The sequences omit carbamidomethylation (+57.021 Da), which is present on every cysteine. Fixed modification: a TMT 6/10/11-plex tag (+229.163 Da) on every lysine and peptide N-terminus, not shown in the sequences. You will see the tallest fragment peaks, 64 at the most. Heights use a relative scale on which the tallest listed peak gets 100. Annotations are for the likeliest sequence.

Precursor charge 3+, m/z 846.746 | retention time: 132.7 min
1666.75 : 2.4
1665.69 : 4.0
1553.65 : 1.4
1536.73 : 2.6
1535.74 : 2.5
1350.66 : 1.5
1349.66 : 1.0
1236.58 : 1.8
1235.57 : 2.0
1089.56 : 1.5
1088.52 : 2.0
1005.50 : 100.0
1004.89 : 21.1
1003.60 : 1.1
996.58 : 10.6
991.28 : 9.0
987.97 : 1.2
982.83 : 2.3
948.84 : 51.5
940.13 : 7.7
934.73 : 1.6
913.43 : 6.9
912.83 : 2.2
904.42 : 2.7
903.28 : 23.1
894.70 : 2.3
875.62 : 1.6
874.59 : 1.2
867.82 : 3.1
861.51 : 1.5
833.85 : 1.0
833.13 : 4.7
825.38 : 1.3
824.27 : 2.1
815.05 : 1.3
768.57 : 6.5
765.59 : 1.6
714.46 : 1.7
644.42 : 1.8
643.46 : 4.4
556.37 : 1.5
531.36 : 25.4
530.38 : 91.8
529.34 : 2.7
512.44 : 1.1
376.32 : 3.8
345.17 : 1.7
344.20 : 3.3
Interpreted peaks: y1 at 376.32, y3 at 530.38, y4 at 643.46, y7 at 1003.60, b1 at 344.20, b8 at 1088.52, b9 at 1235.57, b10 at 1349.66, b11 at 1535.74, b11(2+) at 768.57, b12(2+) at 833.13, b14(2+) at 948.84, b15(2+) at 1004.89, y3+i at 531.36, y4+i at 644.42, b8+i at 1089.56, b9+i at 1236.58, b11+i at 1536.73
Possible sequences:
1) NPDGTM(ox)NLM(ox)NWECAIPGK (0.99)
Mods: oxidation on M6 and oxidation on M9; Share of listed intensity explained: 53%; Cleavages seen: 9 of 17; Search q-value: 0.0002; Neutral mass: 2537.216 Da; Order not shown by the fragments: P2-L8, C13-A14, P16-G17

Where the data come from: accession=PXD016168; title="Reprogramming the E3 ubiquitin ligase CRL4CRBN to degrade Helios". Species sampled: Homo sapiens. The sample: run type: fraction series; strain: Jurkat; material: cells; health: T-cell acute lymphoblastic leukemia cell line; time: 4 hours; tmt channels: vehicle (DMSO) x3, ALV1 1 µM, ALV2 1 µM; fraction: 9. Digestion protease: trypsin. Measured on Orbitrap Fusion Lumos (CID). Expect fragment mass errors of up to 0.5 m/z.